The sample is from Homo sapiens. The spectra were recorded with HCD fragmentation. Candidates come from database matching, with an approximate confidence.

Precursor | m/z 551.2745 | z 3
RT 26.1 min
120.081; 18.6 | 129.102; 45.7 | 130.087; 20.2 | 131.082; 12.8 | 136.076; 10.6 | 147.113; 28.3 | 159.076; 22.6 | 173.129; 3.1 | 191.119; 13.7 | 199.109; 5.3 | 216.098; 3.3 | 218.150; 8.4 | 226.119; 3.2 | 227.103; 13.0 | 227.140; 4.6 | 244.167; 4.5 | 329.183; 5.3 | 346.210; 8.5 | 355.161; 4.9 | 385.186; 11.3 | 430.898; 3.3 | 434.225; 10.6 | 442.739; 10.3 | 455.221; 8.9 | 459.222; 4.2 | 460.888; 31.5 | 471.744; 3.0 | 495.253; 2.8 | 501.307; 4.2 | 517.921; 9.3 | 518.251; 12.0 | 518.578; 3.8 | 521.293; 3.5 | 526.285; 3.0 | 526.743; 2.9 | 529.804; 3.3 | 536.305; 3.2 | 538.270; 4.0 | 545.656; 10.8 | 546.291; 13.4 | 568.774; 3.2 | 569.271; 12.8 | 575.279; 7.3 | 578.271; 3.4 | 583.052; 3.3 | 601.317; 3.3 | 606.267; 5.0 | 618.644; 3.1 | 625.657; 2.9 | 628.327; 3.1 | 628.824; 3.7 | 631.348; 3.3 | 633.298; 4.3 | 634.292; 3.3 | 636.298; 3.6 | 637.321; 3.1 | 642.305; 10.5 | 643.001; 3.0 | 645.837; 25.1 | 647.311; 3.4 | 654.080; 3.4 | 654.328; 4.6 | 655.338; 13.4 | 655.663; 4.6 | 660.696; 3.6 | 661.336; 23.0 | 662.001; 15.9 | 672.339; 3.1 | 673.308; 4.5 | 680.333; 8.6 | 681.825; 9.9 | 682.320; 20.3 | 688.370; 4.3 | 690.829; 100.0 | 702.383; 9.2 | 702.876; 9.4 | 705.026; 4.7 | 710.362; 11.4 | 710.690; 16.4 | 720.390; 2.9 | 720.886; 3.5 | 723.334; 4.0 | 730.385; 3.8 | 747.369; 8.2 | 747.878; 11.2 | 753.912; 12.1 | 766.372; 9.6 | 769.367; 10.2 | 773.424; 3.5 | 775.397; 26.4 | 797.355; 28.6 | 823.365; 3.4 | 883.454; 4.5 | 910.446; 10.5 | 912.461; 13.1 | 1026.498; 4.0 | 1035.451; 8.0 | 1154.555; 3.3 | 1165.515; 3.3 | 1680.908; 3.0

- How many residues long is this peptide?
  The peptide has 15 residues.

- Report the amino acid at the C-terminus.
  Lysine, written K.

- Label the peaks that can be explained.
  * 147.113 = y1 +K
* 218.150 = y2 +A
* 346.210 = y3 +Q
* 575.279 = y5 +ND
* 688.370 = y6 +L
* 775.397 = y7 +S
* 912.461 = y8 +H
* 1026.498 = y9 +N
* 1154.555 = y10 +Q
* 642.305 = y11²⁺ +E
* 690.829 = y12²⁺ +P
* 460.888 = y12³⁺
* 747.369 = y13²⁺ +I
* 159.076 = b2 +SA
* 129.102 = y1-H2O
* 130.087 = y1-NH3
* 329.183 = y3-NH3
* 568.774 = y10-H2O²⁺
* 569.271 = y10-NH3²⁺
* 633.298 = y11-H2O²⁺
* 681.825 = y12-H2O²⁺
* 682.320 = y12-NH3²⁺
* 723.334 = b7-NH3
* 131.082 = a2
* 244.167 = a3
* 355.161 = int PEQ
* 606.267 = int PEQNH

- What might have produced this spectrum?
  {"SAIPEQNHSLNDQAK": 0.99}